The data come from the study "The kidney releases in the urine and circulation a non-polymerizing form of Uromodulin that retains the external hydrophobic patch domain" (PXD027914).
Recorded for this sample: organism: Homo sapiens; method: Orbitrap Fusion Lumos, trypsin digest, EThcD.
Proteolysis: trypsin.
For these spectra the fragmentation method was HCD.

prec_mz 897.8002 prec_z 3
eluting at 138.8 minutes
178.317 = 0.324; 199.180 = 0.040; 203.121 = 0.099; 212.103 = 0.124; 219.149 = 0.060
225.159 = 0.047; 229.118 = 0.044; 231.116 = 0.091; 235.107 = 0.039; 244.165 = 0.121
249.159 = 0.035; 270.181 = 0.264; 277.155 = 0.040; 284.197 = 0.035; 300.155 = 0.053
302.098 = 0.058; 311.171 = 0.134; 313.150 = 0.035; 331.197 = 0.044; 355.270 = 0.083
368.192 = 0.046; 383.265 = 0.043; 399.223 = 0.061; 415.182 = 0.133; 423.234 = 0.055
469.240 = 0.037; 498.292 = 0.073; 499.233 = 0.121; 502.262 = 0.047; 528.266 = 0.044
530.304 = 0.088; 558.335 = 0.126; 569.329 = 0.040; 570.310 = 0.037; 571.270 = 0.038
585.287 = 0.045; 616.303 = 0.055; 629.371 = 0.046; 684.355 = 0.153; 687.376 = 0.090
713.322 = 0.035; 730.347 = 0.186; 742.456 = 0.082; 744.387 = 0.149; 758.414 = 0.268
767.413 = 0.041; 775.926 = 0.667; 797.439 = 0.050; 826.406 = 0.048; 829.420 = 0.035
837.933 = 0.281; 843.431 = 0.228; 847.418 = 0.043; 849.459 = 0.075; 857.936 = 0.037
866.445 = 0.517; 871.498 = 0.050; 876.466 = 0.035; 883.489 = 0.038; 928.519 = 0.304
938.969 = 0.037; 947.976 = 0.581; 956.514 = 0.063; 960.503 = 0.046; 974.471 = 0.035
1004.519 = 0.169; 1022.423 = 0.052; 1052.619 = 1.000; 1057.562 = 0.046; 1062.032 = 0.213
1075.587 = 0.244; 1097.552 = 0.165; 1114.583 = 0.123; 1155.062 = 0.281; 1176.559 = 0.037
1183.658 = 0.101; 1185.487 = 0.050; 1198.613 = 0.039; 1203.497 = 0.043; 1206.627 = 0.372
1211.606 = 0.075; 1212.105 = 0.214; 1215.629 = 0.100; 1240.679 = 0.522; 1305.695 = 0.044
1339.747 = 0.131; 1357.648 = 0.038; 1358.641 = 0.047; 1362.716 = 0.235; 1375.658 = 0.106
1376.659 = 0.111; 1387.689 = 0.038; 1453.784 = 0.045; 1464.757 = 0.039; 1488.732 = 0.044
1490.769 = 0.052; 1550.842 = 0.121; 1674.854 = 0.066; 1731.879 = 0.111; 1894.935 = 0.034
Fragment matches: y2 +PK = 244.17, y5 +GTR = 558.34, y6 +E = 687.38, y7 +A = 758.41, y8 +I = 871.50, y9 +G = 928.52, y10 +F = 1075.59, y11 +M = 1206.63, y12 +V = 1305.70, y13 +G = 1362.72, y14 +Q = 1490.77, y16 +PS = 1674.85, y16^2+ = 837.93, y17 +G = 1731.88, y17^2+ = 866.45, y18 +Y = 1894.94, y18^2+ = 947.98, y19^2+ +I = 1004.52, y20^2+ +D = 1062.03, y21^2+ +A = 1097.55, y22^2+ +D = 1155.06, y23^2+ +L = 1211.61, b3 +VGI = 270.18, b4 +L = 383.27, b5 +D = 498.29, b6 +A = 569.33, b7 +D = 684.36, b8 +I = 797.44, b9 +Y = 960.50, b11 +GP = 1114.58, y16-NH3^2+ = 829.42, y17-NH3^2+ = 857.94, y18-H2O^2+ = 938.97, a4 = 355.27, VM-CO internal = 203.12, LD internal = 229.12, VM internal = 231.12, IY-CO internal = 249.16, IY internal = 277.16, GIL internal = 284.20, LDA internal = 300.16, DAD internal = 302.10, PSQ internal = 313.15, GILD internal = 399.22, LDAD internal = 415.18, PSQGV internal = 469.24
Peptide: VGILDADIYGPSQGVMFGIAEGTRPK
Reliability: 0.99
Chemical formula: C120H191N31O37S
Theoretical neutral mass: 2690.3738 Da
Precursor error: +1.9 ppm
Share of listed intensity explained: 50%
Bonds covered: 20 of 25
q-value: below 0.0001
Neutral mass: 2690.379 Da